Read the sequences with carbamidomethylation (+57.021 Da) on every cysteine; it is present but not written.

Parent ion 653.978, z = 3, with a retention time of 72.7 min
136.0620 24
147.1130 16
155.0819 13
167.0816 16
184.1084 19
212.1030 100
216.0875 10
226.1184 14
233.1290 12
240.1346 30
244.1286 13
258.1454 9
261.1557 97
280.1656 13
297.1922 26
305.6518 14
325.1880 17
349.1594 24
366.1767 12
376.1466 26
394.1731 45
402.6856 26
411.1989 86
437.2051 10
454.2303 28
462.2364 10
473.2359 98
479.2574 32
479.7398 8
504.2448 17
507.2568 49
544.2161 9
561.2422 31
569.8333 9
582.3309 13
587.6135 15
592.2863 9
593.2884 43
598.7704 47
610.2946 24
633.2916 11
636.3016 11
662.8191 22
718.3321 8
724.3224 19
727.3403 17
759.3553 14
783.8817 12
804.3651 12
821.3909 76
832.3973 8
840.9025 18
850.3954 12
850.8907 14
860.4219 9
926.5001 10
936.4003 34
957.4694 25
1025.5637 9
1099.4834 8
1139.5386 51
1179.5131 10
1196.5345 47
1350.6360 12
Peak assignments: 147.1130 y1, 155.0819 a2, 184.1084 int PN-CO, 212.1030 int PN, 240.1346 int EK-H2O, 244.1286 y2-NH3, 258.1454 int EK, 261.1557 y2, 305.6518 y5 2+, 325.1880 int PNI, 349.1594 int PNH, 366.1767 a4, 394.1731 b4, 402.6856 y7-NH3 2+, 411.1989 y7 2+, 454.2303 int PNIE, 473.2359 y4, 504.2448 b9-NH3 2+, 507.2568 b5, 561.2422 int PNHPD, 592.2863 y5-H2O, 593.2884 y15 3+, 598.7704 y10 2+, 610.2946 y5, 636.3016 b6, 662.8191 y11 2+, 718.3321 y12-H2O 2+, 727.3403 y12 2+, 783.8817 y13 2+, 804.3651 y7-NH3, 821.3909 y7, 832.3973 y14-NH3 2+, 840.9025 y14 2+, 850.3954 b15 2+, 850.8907 b15 2+ 13C, 1099.4834 y9, 1139.5386 b10, 1179.5131 y10-NH3, 1196.5345 y10, 1350.6360 b12
Peptide matches:
1) (pyro)-QAPNIEKPYDPNHPDNK (prob. 99%)
Formula: C86H126N24O29
Matched intensity: 76%
Bond coverage: 12 of 16
Observed mass: 1958.912 Da
Residues whose order the peaks leave open: Q1-A2, Y9-D10, P11-N12, P14-D15

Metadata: Sample species: Staphylococcus aureus. Sample conditions: material: cytoplasmic proteins; method: label-free nanoLC-MS/MS. The proteins had been digested by trypsin.